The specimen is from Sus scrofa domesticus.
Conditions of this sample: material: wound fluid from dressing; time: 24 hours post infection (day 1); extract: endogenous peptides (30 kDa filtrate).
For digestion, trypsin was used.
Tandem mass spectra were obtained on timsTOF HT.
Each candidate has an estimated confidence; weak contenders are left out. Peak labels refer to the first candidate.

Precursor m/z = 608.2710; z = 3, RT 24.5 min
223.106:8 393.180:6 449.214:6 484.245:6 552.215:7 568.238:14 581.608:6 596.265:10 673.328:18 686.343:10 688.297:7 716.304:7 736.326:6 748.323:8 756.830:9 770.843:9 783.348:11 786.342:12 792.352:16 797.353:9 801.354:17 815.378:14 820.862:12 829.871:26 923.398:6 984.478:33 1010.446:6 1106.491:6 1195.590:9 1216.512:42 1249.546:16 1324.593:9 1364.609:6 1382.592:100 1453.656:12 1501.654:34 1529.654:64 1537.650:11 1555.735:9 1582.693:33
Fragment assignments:
223.106  y2
797.353  y8
815.378  b7
1382.592  b14
1529.654  b15
1106.491  b11-NH3
1249.546  b13-H2O
1364.609  b14-H2O
756.830  b15-NH3²⁺
1582.693  b16-H2O
792.352  b16-NH3²⁺
820.862  b17-NH3²⁺
Rank 1: EFDGKTHPGGPGSDFAGF (45%) / another sequence or form (55%)
Observed mass: 1821.791 Da